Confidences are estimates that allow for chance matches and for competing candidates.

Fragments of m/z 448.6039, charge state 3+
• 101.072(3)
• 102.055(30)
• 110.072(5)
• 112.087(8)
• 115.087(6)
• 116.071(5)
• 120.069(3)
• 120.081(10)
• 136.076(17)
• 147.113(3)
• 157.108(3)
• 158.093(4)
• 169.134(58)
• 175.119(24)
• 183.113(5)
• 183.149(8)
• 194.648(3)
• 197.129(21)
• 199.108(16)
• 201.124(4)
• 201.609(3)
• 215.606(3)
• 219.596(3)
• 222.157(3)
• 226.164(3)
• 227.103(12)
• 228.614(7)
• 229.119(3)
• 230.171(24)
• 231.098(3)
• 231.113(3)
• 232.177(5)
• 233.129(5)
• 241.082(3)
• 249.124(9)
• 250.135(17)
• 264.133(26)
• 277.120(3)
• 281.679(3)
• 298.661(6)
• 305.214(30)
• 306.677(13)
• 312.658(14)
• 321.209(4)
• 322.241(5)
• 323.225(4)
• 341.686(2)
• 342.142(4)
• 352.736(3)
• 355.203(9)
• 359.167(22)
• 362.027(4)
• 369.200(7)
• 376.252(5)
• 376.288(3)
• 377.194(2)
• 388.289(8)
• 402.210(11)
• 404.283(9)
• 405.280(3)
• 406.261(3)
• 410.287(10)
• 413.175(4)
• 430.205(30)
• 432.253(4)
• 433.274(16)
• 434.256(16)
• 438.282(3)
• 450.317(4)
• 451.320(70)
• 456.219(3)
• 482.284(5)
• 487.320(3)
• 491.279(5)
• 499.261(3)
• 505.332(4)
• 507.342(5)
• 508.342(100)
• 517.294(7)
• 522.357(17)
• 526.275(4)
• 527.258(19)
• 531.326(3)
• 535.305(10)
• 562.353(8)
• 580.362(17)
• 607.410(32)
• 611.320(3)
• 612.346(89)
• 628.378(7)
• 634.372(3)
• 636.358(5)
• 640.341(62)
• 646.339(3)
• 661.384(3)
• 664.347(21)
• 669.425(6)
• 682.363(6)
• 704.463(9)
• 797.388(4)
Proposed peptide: SDRAPIPVGK[+304.2071]
Confidence in the match: 99%
Formula: C53[13C]7H103N15[15N]2O17
Monoisotopic mass: 1342.7893 Da
Share of listed intensity explained: 46%
Cleavages seen: 7 of 9
Observed mass: 1342.790 Da
Ions assigned:
  112.087 immonium R-NH3
  215.606 b4 2+
  226.164 y1 2+
  264.133 b5 2+
  305.214 tag ion
  342.142 b3-NH3
  352.736 y4 2+
  359.167 b3
  369.200 b7 2+
  402.210 a4
  413.175 b4-NH3
  430.205 b4
  438.282 internal RAPI
  451.320 y1
  499.261 a5
  508.342 y2
  527.258 b5
  607.410 y3
  612.346 a6
  640.341 b6
  704.463 y4

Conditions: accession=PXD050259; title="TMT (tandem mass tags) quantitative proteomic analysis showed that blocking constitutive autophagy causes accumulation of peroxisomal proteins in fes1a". Sample organism: Arabidopsis thaliana. Conditions of this sample: material: seedlings; medium: MS solid medium. Digested with trypsin. MS2 spectra: HCD, acquired on Q Exactive HF.